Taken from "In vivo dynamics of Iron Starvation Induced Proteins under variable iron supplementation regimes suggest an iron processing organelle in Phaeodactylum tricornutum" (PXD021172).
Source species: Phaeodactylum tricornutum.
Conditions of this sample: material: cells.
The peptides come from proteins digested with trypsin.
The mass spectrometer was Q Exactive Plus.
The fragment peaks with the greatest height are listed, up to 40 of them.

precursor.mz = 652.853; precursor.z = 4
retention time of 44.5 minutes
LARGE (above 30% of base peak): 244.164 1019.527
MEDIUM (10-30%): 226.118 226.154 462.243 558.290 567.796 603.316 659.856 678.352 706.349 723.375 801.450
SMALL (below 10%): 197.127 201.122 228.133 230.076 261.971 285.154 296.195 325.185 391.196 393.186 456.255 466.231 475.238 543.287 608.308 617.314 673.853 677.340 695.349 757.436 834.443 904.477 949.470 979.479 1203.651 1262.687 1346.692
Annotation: y2 244.16, y7 801.45, y11 1262.69, b3 456.26, b4 543.29, b5 706.35, b6 834.44, b7 949.47, b7(2+) 475.24, b11(2+) 617.31, b12 1346.69, b12(2+) 673.85, b16(2+) 904.48, b16(3+) 603.32, y2-H2O 226.15, b7-H2O(2+) 466.23, b11-H2O(2+) 608.31, a5 678.35, int(PV) 197.13, int(PQ) 226.12, int(QV) 228.13, int(DGG) 230.08, int(GGVA) 285.15, int(PVV) 296.20, int(PQV) 325.19, int(PQVH) 462.24, int(PVVFD) 558.29
Peptide: (+57.02)-RIESYKDGGVAIPQVHPVVFDPK (outside chance, 25%); RIE(+57.02)SYKDGGVAIPQVHPVVFDPK (outside chance, 15%); other (uncertain, 60%)
Measured neutral mass: 2607.383 Da